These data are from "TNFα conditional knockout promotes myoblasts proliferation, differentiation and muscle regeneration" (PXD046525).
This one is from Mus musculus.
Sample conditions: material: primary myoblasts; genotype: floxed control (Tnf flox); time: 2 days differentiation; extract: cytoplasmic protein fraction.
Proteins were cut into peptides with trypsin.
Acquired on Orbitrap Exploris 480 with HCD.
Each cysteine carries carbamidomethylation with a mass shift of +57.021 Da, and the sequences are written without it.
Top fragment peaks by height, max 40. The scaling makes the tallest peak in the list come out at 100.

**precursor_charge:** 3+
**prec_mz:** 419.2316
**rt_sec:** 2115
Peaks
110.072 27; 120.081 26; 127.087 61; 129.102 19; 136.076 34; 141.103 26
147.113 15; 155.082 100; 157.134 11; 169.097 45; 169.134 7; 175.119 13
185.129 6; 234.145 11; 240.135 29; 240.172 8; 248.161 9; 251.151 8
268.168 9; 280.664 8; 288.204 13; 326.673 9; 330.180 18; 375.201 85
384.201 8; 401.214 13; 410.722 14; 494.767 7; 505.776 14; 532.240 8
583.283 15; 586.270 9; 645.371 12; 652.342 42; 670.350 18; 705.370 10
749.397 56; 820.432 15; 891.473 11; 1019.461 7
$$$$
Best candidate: unidentified